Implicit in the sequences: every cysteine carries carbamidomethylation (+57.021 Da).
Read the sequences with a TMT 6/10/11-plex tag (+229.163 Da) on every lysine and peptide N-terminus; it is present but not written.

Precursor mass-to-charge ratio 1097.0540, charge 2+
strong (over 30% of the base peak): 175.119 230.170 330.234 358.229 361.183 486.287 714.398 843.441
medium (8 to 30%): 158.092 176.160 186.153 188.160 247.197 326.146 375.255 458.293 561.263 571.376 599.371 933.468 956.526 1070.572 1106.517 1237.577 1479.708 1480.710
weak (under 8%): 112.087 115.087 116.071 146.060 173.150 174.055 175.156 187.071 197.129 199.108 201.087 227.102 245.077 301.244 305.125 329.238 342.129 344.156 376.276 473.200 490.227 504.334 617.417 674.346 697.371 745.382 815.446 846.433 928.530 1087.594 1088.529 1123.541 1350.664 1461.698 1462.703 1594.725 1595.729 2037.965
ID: QQLDELNW(+3.99)STALAEGER, fairly high, 90%
Matched intensity: 81%
From protein: Synemin (Synm, Q70IV5)
Residues: 69-85
Species: Mus musculus
Observed mass: 2192.093 Da
Fragment annotation: intact tag = 230.170, b1 = 358.229, b2 = 486.287, b4 = 714.398, y3 = 361.183, a1 = 330.234, y1 = 175.119, b5 = 843.441, b3 = 599.371, a2 = 458.293, b6 = 956.526, y5 = 561.263, y13 13C = 1480.710, b7 = 1070.572, y1-NH3 = 158.092, y13 = 1479.708, y10-NH3 = 1106.517, y9 = 933.468, a3 = 571.376, y11 = 1237.577, y12 = 1350.664, a5 = 815.446, y6 = 674.346, int(DE) = 245.077, y14 13C = 1595.729, y10 = 1123.541, b4-NH3 = 697.371, y7 = 745.382, y3-NH3 = 344.156, y13-H2O 13C = 1462.703, y4 = 490.227, y8 = 846.433, y14 = 1594.725, int(EG) = 187.071, a6 = 928.530, imm. R-NH3 = 112.087, int(NW(+3.99)) = 305.125, y4-NH3 = 473.200, y13-H2O = 1461.698, int(AE) = 201.087

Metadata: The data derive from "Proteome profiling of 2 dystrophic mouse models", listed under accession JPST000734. Sample: Mus musculus. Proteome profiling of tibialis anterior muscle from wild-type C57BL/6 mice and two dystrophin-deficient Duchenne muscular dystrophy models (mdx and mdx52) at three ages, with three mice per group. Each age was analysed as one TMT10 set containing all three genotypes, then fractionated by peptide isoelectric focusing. Experimental condition: strain: C57BL/6 background; material: tibialis anterior muscle; health: mixed: healthy and Duchenne muscular dystrophy models; time: 80 weeks of age; multiplexed genotypes: wild type, mdx, mdx52 (3 mice each); fraction: IEF fraction 18. Cleaved with trypsin. The fragmentation method was HCD, and the measurements were made on Q Exactive.